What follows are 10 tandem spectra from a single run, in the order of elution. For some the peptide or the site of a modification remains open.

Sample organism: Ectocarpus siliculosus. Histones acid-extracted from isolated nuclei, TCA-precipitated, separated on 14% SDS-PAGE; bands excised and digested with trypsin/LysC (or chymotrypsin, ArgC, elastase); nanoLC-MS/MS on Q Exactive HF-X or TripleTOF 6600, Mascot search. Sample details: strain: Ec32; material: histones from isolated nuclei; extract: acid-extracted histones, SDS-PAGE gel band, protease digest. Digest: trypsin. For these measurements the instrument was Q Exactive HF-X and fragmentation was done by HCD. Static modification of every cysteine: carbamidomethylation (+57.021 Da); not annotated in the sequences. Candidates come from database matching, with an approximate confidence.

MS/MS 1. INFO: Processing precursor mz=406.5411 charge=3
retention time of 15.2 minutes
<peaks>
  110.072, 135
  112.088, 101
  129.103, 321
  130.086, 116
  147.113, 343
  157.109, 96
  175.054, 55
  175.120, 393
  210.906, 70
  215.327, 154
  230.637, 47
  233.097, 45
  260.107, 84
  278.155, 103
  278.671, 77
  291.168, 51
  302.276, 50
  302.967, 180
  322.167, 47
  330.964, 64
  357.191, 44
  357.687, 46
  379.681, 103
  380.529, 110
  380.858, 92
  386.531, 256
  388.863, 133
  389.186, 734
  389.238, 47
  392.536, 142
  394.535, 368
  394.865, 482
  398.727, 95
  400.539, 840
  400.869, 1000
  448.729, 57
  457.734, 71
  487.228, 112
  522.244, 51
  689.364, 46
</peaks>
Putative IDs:
1) SGRADRDRER (55%)
2) another sequence or form (45%)
Annotated peaks:
m/z 112.088: imm(R-NH3)
m/z 157.109: y1-H2O
m/z 175.120: y1
m/z 230.637: y3++
m/z 322.167: b6++
m/z 357.191: y5-H2O++
m/z 357.687: y5-NH3++
m/z 379.681: b7++
m/z 400.539: prec-H2O+++
m/z 400.869: prec-NH3+++
m/z 448.729: b8-H2O++
m/z 457.734: b8++
m/z 487.228: b5
m/z 522.244: b9++

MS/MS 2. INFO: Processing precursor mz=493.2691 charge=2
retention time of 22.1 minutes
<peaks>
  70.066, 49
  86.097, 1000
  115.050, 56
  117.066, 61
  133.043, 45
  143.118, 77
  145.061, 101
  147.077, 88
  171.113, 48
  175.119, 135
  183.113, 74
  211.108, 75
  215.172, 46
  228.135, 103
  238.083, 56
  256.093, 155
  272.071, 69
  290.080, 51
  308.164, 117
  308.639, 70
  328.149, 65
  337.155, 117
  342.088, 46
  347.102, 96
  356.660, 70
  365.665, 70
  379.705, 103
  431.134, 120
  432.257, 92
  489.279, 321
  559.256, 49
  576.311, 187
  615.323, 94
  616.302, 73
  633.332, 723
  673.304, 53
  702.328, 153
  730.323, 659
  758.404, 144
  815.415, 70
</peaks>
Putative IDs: unknown

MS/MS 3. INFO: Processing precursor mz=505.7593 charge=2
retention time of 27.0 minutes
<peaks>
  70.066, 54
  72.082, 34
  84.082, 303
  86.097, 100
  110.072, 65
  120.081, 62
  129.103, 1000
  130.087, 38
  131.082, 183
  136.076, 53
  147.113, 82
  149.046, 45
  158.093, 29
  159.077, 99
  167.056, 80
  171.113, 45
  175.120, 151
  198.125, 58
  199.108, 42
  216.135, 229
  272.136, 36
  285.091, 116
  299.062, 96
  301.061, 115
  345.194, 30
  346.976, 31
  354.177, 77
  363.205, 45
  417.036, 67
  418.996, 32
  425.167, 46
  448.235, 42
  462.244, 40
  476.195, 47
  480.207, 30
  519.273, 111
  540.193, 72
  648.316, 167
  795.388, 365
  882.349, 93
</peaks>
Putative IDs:
1) SKFEALCR (98%)
Annotated peaks:
m/z 84.082: imm(K-NH3)
m/z 86.097: imm(L/I)
m/z 120.081: imm(F)
m/z 158.093: y1-NH3
m/z 175.120: y1
m/z 198.125: b2-H2O
m/z 199.108: b2-NH3
m/z 216.135: b2
m/z 345.194: b3-H2O
m/z 363.205: b3
m/z 448.235: y3
m/z 462.244: y7++
m/z 519.273: y4
m/z 648.316: y5
m/z 795.388: y6

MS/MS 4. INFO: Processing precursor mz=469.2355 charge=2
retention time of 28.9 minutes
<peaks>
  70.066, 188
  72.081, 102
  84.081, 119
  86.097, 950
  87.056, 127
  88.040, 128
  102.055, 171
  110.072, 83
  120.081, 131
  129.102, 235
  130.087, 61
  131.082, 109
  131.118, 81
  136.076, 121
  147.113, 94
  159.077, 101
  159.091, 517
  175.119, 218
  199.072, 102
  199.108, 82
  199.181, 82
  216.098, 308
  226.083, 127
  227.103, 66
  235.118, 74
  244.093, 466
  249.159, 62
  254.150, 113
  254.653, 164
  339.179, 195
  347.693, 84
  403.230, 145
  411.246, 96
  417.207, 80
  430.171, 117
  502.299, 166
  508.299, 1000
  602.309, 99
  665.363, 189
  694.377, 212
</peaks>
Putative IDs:
1) NEWPHVR (45%)
2) another sequence or form (55%)
Annotated peaks:
m/z 70.066: imm(P)
m/z 72.081: imm(V)
m/z 87.056: a1
m/z 102.055: imm(E)
m/z 110.072: imm(H)
m/z 159.091: imm(W)
m/z 175.119: y1
m/z 216.098: a2
m/z 226.083: b2-H2O
m/z 235.118: int(PH)
m/z 244.093: b2
m/z 254.653: y4++
m/z 339.179: y5-NH3++
m/z 347.693: y5++
m/z 411.246: y3
m/z 430.171: b3
m/z 508.299: y4
m/z 694.377: y5

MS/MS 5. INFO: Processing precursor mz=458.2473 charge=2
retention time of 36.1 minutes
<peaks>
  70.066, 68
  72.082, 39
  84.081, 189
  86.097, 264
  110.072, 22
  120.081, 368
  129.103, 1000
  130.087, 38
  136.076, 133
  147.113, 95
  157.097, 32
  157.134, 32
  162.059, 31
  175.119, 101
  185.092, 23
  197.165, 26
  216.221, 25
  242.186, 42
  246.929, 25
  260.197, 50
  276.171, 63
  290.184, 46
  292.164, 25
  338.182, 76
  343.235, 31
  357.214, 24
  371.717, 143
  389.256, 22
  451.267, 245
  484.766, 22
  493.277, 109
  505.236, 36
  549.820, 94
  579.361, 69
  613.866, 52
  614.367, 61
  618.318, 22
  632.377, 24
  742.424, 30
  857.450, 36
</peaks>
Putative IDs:
1) SPLLDASGR (55%)
2) another sequence or form (45%)
Annotated peaks:
m/z 70.066: imm(P)
m/z 86.097: imm(L/I)
m/z 157.097: a2
m/z 175.119: y1
m/z 185.092: b2
m/z 505.236: y5
m/z 618.318: y6

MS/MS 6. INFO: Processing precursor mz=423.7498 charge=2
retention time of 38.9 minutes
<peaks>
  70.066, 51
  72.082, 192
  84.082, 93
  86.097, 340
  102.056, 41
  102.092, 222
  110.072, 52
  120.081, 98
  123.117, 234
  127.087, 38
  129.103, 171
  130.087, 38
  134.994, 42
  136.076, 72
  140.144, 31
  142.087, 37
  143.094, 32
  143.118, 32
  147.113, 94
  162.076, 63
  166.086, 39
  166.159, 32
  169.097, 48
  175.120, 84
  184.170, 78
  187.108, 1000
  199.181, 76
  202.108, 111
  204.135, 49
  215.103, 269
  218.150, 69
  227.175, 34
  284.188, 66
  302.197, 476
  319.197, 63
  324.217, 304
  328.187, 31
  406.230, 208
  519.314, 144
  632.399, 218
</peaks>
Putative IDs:
1) DVLISTAK (98%)
Annotated peaks:
m/z 72.082: imm(V)
m/z 84.082: imm(K-NH3)
m/z 86.097: imm(L/I)
m/z 129.103: y1-H2O
m/z 130.087: y1-NH3
m/z 147.113: y1
m/z 187.108: a2
m/z 199.181: int(LI-CO)
m/z 215.103: b2
m/z 218.150: y2
m/z 227.175: int(LI)
m/z 319.197: y3
m/z 328.187: b3
m/z 406.230: y4
m/z 519.314: y5
m/z 632.399: y6

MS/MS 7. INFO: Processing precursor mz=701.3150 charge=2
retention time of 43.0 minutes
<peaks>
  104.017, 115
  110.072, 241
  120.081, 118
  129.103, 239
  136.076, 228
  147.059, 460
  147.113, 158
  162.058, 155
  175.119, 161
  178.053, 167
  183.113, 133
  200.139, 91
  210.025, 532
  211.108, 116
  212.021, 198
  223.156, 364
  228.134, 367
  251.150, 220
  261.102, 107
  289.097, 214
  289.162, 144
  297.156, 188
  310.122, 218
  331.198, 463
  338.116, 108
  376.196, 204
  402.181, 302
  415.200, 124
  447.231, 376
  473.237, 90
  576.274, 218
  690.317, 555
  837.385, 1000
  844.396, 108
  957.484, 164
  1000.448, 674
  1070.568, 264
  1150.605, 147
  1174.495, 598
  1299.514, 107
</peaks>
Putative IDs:
1) INCYFNEATGGR (40%)
2) another sequence or form (60%)
Annotated peaks:
m/z 120.081: imm(F)
m/z 136.076: imm(Y)
m/z 175.119: y1
m/z 200.139: a2
m/z 211.108: b2-NH3
m/z 228.134: b2
m/z 289.162: y3
m/z 1174.495: y10

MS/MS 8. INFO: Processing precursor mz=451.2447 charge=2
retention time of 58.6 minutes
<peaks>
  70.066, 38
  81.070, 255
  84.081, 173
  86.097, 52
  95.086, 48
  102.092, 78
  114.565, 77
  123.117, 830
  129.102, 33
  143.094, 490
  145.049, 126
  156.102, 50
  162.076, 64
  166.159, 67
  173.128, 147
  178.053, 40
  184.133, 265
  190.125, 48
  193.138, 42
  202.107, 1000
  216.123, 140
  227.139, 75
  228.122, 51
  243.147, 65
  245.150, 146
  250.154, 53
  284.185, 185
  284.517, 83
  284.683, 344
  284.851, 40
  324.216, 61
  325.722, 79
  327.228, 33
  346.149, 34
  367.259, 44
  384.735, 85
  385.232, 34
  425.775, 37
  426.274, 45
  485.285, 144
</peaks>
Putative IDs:
1) TVPYFFK (25%)
2) another sequence or form (75%)
Annotated peaks:
m/z 70.066: imm(P)
m/z 84.081: imm(K-NH3)
m/z 129.102: y1-H2O
m/z 173.128: a2

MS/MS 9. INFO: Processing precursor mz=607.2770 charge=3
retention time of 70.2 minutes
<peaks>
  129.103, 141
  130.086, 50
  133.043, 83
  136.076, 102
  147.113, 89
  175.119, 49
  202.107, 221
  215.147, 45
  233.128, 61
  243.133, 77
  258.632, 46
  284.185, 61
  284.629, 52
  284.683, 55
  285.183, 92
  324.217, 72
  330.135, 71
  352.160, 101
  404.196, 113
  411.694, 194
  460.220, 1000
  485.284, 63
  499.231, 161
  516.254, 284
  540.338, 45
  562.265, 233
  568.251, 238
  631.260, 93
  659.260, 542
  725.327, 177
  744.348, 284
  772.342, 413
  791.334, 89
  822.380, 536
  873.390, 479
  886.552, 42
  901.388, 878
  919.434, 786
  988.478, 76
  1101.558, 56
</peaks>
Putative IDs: unassigned

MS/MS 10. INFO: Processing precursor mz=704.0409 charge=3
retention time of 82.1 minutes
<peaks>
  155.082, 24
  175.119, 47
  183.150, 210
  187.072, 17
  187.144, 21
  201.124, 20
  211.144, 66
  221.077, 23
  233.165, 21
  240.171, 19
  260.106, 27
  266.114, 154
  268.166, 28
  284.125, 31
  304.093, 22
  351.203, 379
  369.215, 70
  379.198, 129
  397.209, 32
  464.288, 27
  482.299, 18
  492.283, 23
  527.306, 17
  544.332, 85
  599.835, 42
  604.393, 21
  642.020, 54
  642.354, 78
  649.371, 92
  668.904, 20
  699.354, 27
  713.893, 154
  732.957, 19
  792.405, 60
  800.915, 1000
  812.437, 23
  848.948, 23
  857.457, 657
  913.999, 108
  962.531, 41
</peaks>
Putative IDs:
1) EGPIICE(me)VQQLLGDNRVR (90%)
Annotated peaks:
m/z 155.082: int(GP)
m/z 175.119: y1
m/z 183.150: int(PI-CO)
m/z 187.072: b2
m/z 211.144: int(PI)
m/z 266.114: b3-H2O
m/z 268.166: int(GPI)
m/z 284.125: b3
m/z 369.215: a4
m/z 379.198: b4-H2O
m/z 397.209: b4
m/z 492.283: b5-H2O
m/z 527.306: y4-NH3
m/z 544.332: y4
m/z 599.835: y10++
m/z 642.020: y16+++
m/z 642.354: y16+++ M+1
m/z 649.371: y11++
m/z 699.354: y6-NH3
m/z 792.405: y13-NH3++
m/z 800.915: y13++
m/z 812.437: y7-NH3
m/z 848.948: y14-NH3++
m/z 857.457: y14++
m/z 913.999: y15++
m/z 962.531: y16++